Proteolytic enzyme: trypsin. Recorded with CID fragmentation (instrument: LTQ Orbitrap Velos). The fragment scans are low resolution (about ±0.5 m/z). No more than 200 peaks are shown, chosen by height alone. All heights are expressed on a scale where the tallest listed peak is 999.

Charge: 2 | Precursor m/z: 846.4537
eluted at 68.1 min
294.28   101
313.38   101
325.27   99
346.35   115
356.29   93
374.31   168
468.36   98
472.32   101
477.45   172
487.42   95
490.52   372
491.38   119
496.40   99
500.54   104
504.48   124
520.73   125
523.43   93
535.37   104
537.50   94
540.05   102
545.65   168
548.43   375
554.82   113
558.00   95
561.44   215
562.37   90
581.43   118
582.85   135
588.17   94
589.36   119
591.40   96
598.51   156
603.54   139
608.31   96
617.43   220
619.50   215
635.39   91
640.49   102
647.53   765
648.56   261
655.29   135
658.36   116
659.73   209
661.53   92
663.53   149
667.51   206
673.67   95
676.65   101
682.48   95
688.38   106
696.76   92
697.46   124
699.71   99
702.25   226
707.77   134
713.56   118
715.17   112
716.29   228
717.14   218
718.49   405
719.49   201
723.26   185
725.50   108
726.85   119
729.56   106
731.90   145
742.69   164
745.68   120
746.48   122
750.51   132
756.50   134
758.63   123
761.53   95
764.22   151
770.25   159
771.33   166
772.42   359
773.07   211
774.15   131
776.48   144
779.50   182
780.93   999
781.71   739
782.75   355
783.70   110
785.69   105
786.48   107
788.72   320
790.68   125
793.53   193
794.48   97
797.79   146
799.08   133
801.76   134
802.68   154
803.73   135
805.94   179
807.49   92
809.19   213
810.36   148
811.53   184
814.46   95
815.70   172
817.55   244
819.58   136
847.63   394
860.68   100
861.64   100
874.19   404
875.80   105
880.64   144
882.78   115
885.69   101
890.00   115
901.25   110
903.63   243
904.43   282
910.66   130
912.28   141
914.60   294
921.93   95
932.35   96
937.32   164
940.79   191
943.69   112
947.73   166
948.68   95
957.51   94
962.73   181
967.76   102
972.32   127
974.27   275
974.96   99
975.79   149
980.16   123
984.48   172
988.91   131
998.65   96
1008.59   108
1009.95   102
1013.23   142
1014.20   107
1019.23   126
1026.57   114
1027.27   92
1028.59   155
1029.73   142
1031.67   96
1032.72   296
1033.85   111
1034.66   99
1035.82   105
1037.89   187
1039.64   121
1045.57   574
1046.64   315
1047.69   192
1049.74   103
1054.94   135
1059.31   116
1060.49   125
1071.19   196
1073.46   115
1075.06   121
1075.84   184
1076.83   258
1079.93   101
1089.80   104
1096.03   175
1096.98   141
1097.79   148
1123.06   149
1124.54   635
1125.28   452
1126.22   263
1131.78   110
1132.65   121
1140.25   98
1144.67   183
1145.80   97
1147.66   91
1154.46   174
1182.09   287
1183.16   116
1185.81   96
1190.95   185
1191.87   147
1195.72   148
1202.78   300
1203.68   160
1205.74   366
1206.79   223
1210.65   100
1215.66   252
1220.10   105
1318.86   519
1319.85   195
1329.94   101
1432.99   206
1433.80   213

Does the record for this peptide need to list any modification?
No, nothing to report.

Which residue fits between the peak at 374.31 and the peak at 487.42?
Measured gap 113.11 versus residue mass 113.08: a match to leucine or isoleucine (L/I).

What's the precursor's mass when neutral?
First m/z − 1.00728, then × 2: 1690.893 Da.

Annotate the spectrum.
374.31 is y3; 487.42 is y4; 1045.57 is y9; 1144.67 is y10; 1215.66 is y11; 477.45 is b4; 548.43 is b5; 647.53 is b6; 718.49 is b7; 1205.74 is b11; 1318.86 is b12; 780.93 is b14^2+; 356.29 is y3-H2O; 346.35 is b3-H2O; 619.50 is a6; 648.56 is b6 iso1; 719.49 is b7 iso1; 1046.64 is y9 iso1; 1145.80 is y10 iso1; 1206.79 is b11 iso1; 1319.85 is b12 iso1

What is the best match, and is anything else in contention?
HILLAVANDEELNQL
P(correct): 99%
Other contenders: none

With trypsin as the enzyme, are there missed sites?
No site was missed.

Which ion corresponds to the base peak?
What appears at m/z 780.93 is b14^2+, namely the first 14 residues (HILLAVANDEELNQ), charge 2+.

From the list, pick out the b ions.
b4, b5, b6, b7, b11, b12 and b14.

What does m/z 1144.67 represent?
Peak m/z 1144.67 -> y10: the last 10 residues (VANDEELNQL), charge 1+.